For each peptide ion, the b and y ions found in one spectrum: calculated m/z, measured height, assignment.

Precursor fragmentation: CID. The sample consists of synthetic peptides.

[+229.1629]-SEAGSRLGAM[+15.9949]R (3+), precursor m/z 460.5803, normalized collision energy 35
467.748 (999) y9(2+);
446.245 (833) b2;
603.311 (500) b10(2+);
409.222 (333) b6(2+);
529.793 (333) b9(2+)

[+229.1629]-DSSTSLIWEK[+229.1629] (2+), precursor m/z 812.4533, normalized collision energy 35
376.276 (999) y1;
691.398 (780) y3;
933.509 (624) b7;
1248.631 (500) b9;
804.482 (437) y4;
820.425 (343) b6;
1105.646 (343) y7;
707.341 (312) b5;
1004.598 (250) y6;
345.197 (219) b1;
505.318 (219) y2;
519.261 (219) b3;
620.309 (187) b4;
1279.710 (187) y9;
1119.588 (156) b8;
917.566 (125) y5;
640.358 (94) y9(2+);
1192.677 (94) y8;
432.229 (62) b2;
459.287 (31) y5(2+)

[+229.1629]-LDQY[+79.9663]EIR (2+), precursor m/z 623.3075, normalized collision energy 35
958.412 (999) b5;
458.281 (819) b2;
288.203 (669) y2;
1071.496 (310) b6;
903.361 (240) y6;
788.334 (210) y5;
343.254 (140) b1;
586.340 (130) b3;
829.369 (100) b4;
452.184 (40) y6(2+);
660.275 (40) y4;
175.119 (20) y1;
417.246 (20) y3

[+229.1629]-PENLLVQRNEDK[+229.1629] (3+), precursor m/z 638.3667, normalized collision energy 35
769.412 (999) b11(2+);
376.276 (779) y1;
711.899 (527) b10(2+);
729.417 (373) y10(2+);
491.303 (285) y2;
734.388 (241) y4;
796.477 (241) b5;
590.356 (230) b8(2+);
615.854 (209) y8(2+);
895.545 (187) b6;
683.393 (176) b4;
620.345 (165) y3;
456.266 (154) b2;
570.308 (132) b3;
647.377 (88) b9(2+);
1023.604 (66) b7;
559.312 (55) y7(2+);
672.396 (55) y9(2+);
445.748 (44) y5(2+);
1117.616 (44) y7;
793.939 (33) y11(2+);
367.698 (22) y4(2+);
509.778 (22) y6(2+);
890.489 (11) y5

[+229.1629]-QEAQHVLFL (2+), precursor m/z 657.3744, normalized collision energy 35
518.293 (999) b7(2+);
461.751 (799) b6(2+);
591.827 (729) b8(2+);
412.217 (500) b5(2+);
686.367 (120) b4;
922.494 (80) b6;
823.426 (70) b5;
279.170 (20) y2;
487.271 (20) b2;
558.308 (20) b3;
628.382 (20) y5;
1035.578 (10) b7

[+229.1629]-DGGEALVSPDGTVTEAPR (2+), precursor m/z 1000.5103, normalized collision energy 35
830.437 (999) y8;
1170.584 (669) b10;
871.472 (519) b7;
1129.548 (490) y11;
772.404 (390) b6;
958.504 (300) b8;
1042.516 (280) y10;
659.320 (250) b5;
1228.617 (250) y12;
588.283 (170) b4;
1655.823 (170) y17;
1412.738 (160) y14;
1341.701 (120) y13;
1657.812 (100) b15;
343.209 (80) y3;
345.197 (80) b1;
773.415 (70) y7;
945.464 (50) y9;
1427.722 (50) b13;
573.299 (40) y5;
459.240 (30) b3;
1728.849 (30) b16;
402.219 (20) b2;
672.367 (20) y6;
771.394 (20) y15(2+);
1328.653 (20) b12;
1598.802 (20) y16;
472.251 (10) y4;
1227.605 (10) b11;
1528.769 (10) b14;
1541.781 (10) y15

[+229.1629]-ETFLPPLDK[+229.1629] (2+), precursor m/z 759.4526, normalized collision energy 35
798.492 (999) y5;
720.413 (889) b4;
607.329 (410) b3;
376.276 (390) y1;
1142.630 (150) b8;
911.576 (110) y6;
359.213 (90) b1;
701.440 (90) y4;
460.260 (80) b2;
1159.692 (60) y8;
491.303 (40) y2;
1058.645 (40) y7;
604.387 (30) y3;
817.466 (30) b5;
399.750 (20) y5(2+);
580.350 (20) y8(2+);
1027.603 (20) b7